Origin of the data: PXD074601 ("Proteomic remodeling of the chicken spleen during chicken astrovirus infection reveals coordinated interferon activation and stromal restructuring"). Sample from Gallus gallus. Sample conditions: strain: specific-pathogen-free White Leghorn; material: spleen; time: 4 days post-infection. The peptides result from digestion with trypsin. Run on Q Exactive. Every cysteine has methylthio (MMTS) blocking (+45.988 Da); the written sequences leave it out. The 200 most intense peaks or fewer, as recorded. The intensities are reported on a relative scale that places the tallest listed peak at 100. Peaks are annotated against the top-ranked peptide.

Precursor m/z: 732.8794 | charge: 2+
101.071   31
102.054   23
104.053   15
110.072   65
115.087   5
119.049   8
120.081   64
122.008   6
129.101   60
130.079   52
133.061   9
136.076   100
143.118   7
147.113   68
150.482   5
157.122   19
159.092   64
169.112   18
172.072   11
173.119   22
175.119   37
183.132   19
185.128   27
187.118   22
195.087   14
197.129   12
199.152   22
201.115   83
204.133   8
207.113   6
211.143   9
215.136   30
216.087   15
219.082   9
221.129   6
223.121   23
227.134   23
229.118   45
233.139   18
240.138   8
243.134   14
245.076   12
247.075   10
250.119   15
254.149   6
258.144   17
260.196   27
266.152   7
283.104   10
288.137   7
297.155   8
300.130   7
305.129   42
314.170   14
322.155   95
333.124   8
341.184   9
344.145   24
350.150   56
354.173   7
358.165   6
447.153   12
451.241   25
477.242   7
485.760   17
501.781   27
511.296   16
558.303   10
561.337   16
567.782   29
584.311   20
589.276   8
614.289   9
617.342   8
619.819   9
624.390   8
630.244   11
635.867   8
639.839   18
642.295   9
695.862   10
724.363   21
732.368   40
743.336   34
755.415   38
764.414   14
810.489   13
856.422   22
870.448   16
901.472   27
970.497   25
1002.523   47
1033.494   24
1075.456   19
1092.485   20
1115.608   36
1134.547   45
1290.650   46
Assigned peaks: [(147.113, "y1"), (260.196, "y2"), (617.342, "y5"), (764.414, "y6"), (901.472, "y7"), (451.241, "y7²⁺"), (1002.523, "y8"), (1115.608, "y9"), (558.303, "y9²⁺"), (639.839, "y10²⁺"), (350.150, "b2"), (1092.485, "b8"), (129.101, "y1-H2O"), (322.155, "a2"), (724.363, "precursor-NH3²⁺"), (102.054, "immonium E"), (110.072, "immonium H"), (120.081, "immonium F"), (136.076, "immonium Y"), (159.092, "immonium W")]
Sequences that fit:
1. WYITHFDELLK: 0.99
Modified residues: none | Monoisotopic mass: 1463.7449 Da | Precursor mass error: -0.4 ppm | Matched intensity: 38% | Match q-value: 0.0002 | Organism: Gallus gallus | Measured neutral mass: 1463.744 Da | Order taken from the database: D7-E8